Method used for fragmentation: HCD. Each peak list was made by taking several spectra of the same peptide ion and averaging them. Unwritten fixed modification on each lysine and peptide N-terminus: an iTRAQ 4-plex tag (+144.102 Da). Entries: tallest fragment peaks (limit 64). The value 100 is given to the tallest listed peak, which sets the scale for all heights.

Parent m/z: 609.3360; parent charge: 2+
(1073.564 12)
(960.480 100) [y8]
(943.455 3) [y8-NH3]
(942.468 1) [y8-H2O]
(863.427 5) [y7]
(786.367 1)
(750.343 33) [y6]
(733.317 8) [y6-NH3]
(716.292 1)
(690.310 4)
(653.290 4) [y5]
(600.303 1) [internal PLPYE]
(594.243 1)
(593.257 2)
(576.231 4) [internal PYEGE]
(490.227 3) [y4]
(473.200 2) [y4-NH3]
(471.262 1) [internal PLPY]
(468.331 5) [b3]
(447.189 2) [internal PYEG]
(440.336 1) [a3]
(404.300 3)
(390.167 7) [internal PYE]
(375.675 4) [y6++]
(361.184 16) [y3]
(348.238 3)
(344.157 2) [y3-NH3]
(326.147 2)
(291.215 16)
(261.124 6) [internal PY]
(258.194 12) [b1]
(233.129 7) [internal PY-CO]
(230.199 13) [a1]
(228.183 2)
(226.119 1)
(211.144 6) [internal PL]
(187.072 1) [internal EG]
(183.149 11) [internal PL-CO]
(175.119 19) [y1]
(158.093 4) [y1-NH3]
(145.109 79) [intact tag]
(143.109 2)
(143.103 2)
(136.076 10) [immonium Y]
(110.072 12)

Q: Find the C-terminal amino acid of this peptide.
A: Arginine, written R.

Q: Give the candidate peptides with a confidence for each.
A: IPLPYEGER
Probability correct: 0.99
Close rivals: -